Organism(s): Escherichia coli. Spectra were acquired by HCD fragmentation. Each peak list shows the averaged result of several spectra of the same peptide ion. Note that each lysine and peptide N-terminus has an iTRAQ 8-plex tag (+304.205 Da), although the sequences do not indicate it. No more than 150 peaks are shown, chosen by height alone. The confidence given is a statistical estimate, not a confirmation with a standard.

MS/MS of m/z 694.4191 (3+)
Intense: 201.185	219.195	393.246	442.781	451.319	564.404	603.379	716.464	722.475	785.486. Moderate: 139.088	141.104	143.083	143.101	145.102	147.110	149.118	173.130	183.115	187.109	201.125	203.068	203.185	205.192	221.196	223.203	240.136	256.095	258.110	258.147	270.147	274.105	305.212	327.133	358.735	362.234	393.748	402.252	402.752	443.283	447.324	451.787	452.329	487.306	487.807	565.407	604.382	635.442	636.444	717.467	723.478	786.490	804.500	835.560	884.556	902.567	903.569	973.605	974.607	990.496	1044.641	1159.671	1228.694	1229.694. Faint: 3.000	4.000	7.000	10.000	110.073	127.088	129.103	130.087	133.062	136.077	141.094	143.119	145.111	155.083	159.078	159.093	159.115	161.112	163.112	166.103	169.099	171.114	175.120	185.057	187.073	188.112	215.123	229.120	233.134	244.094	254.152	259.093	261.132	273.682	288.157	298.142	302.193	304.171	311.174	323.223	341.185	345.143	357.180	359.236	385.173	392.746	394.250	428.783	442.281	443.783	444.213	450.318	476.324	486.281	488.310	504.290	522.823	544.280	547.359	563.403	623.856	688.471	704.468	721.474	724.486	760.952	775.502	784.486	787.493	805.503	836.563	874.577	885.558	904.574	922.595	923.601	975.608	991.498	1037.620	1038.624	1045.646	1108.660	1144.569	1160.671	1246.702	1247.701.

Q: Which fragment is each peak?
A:
451.319  y1
564.404  y2
635.442  y3
722.475  y4
835.560  y5
922.595  y6
1037.620  y7
1108.660  y8
362.234  b1
603.379  b4
716.464  b5
902.567  b7
973.605  b8
1044.641  b9
1159.671  b10
1246.702  b11
704.468  y4-18
785.486  b6-18
884.556  b7-18
1228.694  b11-18
447.324  a2
688.471  a5
874.577  a7
143.083  int AA
143.119  int GL-28
159.078  int SA
159.115  int SV-28
169.099  int SV-18
171.114  int GL
173.130  int LS-28
183.115  int LS-18
185.057  int DS-18
187.073  int AD
187.109  int SV
201.125  int LS
203.068  int DS
240.136  int GLS-18
256.095  int ADS-18
258.110  int AAD
258.147  int GLS
270.147  int SLS-18
274.105  int ADS
288.157  int SLS
345.143  int AADS
357.180  int VAAD
305.212  whole tag
452.329  y1 iso1
565.407  y2 iso1
604.382  b4 iso1
636.444  y3 iso1
717.467  b5 iso1
723.478  y4 iso1
724.486  y4 iso2
786.490  b6-18 iso1
787.493  b6-18 iso2
836.563  y5 iso1
885.558  b7-18 iso1
903.569  b7 iso1
904.574  b7 iso2
923.601  y6 iso1
974.607  b8 iso1
975.608  b8 iso2
1038.624  y7 iso1
1045.646  b9 iso1
1160.671  b10 iso1
1229.694  b11-18 iso1
1247.701  b11 iso1

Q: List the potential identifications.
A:
1. GIAGLSVAADSLSAIK	almost certain, 99%

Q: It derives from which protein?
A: Formate acetyltransferase 1 (pflB, P09373), residues 526 to 541.

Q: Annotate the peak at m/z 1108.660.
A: m/z 1108.660 is due to y8, that is, the last 8 residues (ADSLSAIK), charge 1+.